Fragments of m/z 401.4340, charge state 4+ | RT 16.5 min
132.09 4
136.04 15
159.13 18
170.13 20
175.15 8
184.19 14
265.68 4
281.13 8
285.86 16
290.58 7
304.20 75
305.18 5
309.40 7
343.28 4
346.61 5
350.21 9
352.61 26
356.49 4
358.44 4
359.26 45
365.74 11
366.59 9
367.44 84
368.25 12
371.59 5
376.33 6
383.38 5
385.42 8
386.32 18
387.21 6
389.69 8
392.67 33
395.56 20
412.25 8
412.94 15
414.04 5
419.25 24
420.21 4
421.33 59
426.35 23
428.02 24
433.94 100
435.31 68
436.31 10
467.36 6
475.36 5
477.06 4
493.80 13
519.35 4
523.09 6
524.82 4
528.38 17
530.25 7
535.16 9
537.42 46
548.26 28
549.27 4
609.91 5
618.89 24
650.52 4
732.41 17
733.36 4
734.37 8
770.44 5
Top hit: [+229.1629]-HYSDHWEDER (confidence 99%)
Modified residues: a TMT 6/10/11-plex tag on the N-terminus
Matched intensity: 49%
Cleavages seen: 9 of 9
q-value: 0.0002
From protein: Histone-lysine N-methyltransferase SETD2 (SETD2, Q9BYW2)
Residues: 1096-1105
Neutral mass: 1601.707 Da
Ion assignments:
136.04  Imm-Y
159.13  Imm-W
175.15  y1+
184.19  b1++
304.20  y2+
412.94  y9+++
419.25  y3+
420.21  y3+ isotope
426.35  b5-H2O++
433.94  b8+++
435.31  b5++
493.80  y7++
528.38  b6++ or y8-H2O++
537.42  y8++
548.26  y4+
549.27  y4+ isotope
618.89  y9++
650.52  b8++
732.41  b4+
733.36  b4+ isotope
734.37  y5+

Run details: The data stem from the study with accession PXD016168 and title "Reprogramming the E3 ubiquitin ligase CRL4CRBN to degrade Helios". Sample origin: Homo sapiens. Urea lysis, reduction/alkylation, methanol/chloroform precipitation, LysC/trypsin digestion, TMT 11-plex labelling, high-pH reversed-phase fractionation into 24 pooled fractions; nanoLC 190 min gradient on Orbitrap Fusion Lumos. The sample was digested using trypsin. MS instrument: Orbitrap Fusion Lumos | fragmentation: CID. The fragment scans are low resolution (about ±0.5 m/z).